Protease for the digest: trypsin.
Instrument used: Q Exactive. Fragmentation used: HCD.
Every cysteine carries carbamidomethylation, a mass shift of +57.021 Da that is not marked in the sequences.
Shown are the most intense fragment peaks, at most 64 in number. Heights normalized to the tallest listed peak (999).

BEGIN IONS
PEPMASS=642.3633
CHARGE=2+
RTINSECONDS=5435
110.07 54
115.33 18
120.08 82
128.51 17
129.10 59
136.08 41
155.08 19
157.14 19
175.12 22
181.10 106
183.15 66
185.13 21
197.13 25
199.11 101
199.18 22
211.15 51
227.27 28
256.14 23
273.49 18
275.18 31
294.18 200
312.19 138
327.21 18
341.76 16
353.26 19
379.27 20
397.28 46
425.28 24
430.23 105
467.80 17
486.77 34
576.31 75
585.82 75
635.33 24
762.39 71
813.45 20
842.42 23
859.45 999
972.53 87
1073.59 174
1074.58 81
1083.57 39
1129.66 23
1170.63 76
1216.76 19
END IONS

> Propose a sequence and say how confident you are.
  IPTLPWSGSGLR, secure, 99%

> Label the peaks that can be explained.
{"y_1": 175.12, "y_6": 576.31, "y_7": 762.39, "y_8": 859.45, "y_8^2": 430.23, "y_9": 972.53, "y_9^2": 486.77, "y_10": 1073.59, "y_11": 1170.63, "y_11^2": 585.82, "b_2": 211.15, "b_3": 312.19, "b_4": 425.28, "y_8-17": 842.42, "b_3-18": 294.18, "a_2": 183.15, "a_4": 397.28, "int PT-18": 181.10, "int PT": 199.11}